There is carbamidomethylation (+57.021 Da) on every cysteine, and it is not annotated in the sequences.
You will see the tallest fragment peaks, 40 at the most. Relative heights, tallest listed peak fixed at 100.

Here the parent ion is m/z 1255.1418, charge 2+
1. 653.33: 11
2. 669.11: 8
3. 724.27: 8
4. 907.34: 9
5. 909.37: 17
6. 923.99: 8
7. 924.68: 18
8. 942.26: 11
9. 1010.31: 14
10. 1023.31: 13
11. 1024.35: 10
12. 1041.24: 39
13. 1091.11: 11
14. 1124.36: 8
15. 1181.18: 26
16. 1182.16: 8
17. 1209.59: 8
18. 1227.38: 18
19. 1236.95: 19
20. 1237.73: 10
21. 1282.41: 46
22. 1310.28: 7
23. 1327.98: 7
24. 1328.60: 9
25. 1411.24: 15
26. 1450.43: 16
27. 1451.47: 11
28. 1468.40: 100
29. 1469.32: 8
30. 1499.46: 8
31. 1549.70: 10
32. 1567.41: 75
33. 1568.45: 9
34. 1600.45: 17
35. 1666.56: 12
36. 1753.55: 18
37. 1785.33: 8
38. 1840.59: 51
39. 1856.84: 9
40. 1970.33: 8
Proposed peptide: AGSIINISSVVGETGNTGQANYAASK
Certainty: secure
Modified residues: none
Chemical formula: C105H173N31O40
Precursor error: +9.3 ppm
Explained intensity: 84%
Cleavages seen: 14 of 25
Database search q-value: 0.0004
Protein: 3-oxoacyl-[acyl-carrier-protein] reductase (C8U37_10975, A0A2T5IKF3)
Residues: 132-157
Peak identities:
y6 653.33
b7 669.11
y7 724.27
y9 909.37
b10 942.26
y10 1010.31
b11-18 1023.31
b11 1041.24
y22^2 1091.11
y11 1124.36
y12 1181.18
y12 iso1 1182.16
b13 1227.38
y13 1282.41
b14-18 1310.28
b14 1328.60
y14 1411.24
y15-18 1450.43
y15-18 iso1 1451.47
y15 1468.40
y15 iso1 1469.32
b16 1499.46
y16 1567.41
y16 iso1 1568.45
b17 1600.45
y17 1666.56
y18 1753.55
y19 1840.59
b20 1856.84

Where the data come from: Sample origin: Trichococcus patagoniensis. The sample: strain: DSM 18806T; material: cells; treatment: growth at 30 °C; extract: French press lysate, in-gel tryptic digest; fraction: gel slice c. Protease for the digest: trypsin. Recorded with CID fragmentation (instrument: LTQ Orbitrap). Low-resolution MS/MS; allow 0.5 m/z on fragment masses.